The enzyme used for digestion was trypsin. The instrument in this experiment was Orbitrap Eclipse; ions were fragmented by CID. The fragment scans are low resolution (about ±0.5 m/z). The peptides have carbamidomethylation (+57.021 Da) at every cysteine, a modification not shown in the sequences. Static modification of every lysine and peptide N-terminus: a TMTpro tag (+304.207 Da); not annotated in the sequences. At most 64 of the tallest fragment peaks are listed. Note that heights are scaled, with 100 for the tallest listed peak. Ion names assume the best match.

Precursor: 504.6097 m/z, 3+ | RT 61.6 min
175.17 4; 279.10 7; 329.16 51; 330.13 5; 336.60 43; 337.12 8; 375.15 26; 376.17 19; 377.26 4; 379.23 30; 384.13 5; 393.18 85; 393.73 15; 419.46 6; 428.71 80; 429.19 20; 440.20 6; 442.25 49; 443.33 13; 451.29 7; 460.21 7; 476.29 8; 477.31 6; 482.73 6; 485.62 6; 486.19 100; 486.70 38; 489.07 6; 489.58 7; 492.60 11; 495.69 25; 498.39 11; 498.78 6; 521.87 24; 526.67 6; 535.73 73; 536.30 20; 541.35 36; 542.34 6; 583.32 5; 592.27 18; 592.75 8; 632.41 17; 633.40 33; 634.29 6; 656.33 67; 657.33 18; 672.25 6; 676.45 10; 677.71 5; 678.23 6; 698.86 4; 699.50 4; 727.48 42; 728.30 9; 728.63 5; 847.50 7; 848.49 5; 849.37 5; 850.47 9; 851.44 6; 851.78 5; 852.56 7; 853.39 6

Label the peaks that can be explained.
y1 175.17
y3 329.16
y5 541.35
y6 656.33
y7 727.48
b2(2+) 279.10
b3 672.25
b3(2+) 336.60
b4(2+) 393.18
b5(2+) 428.71
b6(2+) 486.19
b8(2+) 592.27
y4 or b1 442.25
y10(2+) or b7(2+) 535.73
y5 M+1 542.34
y6 M+1 657.33
y7 M+1 728.30

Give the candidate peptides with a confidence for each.
HDDLADVIPGR [99%]

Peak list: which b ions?
b2, b3, b4, b5, b6 and b8.

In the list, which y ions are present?
y1, y3, y5, y6 and y7.